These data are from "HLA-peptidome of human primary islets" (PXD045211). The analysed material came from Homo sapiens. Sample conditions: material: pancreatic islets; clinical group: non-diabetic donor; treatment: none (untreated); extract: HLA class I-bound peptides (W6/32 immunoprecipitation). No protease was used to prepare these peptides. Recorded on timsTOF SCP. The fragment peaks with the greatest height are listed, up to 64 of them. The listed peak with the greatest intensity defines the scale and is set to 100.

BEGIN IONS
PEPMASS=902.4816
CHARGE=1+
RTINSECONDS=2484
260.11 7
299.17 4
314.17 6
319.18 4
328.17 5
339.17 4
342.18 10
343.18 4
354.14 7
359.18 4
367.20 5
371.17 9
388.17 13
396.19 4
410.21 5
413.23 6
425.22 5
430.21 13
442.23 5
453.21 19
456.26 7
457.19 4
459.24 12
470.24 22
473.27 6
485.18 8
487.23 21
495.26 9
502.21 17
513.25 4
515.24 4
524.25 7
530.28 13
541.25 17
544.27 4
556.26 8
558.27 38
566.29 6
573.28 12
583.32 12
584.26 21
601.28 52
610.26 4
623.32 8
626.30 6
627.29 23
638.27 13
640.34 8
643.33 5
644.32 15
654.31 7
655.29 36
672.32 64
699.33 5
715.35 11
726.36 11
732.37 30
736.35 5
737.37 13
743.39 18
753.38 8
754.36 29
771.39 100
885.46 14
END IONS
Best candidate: AVMQGANVL
Est. probability: 99%
Formula: C38H67N11O12S; Calculated monoisotopic mass: 901.4691 Da; Precursor error: +5.7 ppm; Share of listed intensity explained: 55%; Cleavages seen: 6 of 8; Residues whose order the peaks leave open: A1-V2, M3-Q4
Assigned peaks: 260.11 internal MQ, 342.18 internal GANV, 343.18 internal GANV iso1, 359.18 internal VMQ, 371.17 internal QGAN, 388.17 internal MQGA, 430.21 b4, 459.24 a5, 473.27 y5, 487.23 b5, 530.28 a6, 558.27 b6, 644.32 a7, 654.31 b7-H2O, 655.29 b7-NH3, 672.32 b7, 715.35 y7-NH3, 732.37 y7, 743.39 a8, 753.38 b8-H2O, 754.36 b8-NH3, 771.39 b8, 885.46 p-NH3